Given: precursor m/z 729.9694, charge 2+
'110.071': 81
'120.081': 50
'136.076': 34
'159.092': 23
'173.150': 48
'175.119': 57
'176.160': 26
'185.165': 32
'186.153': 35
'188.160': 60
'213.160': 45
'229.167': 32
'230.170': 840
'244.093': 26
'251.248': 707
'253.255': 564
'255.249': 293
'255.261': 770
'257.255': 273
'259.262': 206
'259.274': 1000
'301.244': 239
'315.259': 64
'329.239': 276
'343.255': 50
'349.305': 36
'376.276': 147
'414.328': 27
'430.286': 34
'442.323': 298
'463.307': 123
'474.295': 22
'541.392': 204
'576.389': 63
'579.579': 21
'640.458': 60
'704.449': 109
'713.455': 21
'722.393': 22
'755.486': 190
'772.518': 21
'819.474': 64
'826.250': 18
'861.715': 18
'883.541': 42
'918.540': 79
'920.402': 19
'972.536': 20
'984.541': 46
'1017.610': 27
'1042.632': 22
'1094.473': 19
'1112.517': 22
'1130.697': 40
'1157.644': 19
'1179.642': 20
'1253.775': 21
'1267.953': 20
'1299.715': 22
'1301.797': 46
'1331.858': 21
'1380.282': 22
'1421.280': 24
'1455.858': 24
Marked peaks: {"y1 +K(+229.16)": 376.28, "y2 +S": 463.31, "y3 +L": 576.39, "y4 +Q": 704.45, "y5 +D": 819.47, "y6 +V": 918.54, "y7 +V": 1017.61, "y8 +L": 1130.70, "b1 +(+229.16)-V": 329.24, "b2 +L": 442.32, "b3 +V": 541.39, "b4 +V": 640.46, "b5 +D": 755.49, "b6 +Q": 883.54, "a1": 301.24, "a2": 414.33, "whole tag": 230.17}
Interpretation: (+229.16)-VLVVDQLSK(+229.16)
P(correct): 99%
Other candidates: n/a
PTMs: a TMT 6/10/11-plex tag on the N-terminus and a TMT 6/10/11-plex tag on K9
Molecular formula: C61[13C]8H121N13[15N]2O18
Bonds covered: 8 of 8
Observed mass: 1457.924 Da
Residues whose order the peaks leave open: none

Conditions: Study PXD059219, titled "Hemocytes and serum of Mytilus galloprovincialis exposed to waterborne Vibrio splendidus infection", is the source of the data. organism=Mytilus galloprovincialis. Recorded for this sample: run type: fraction series; material: hemocytes; tmt mix: 5 control and 5 Vibrio splendidus infected pools; fraction: high pH fraction 6. Cleaved with trypsin. The data come from LTQ Orbitrap Elite.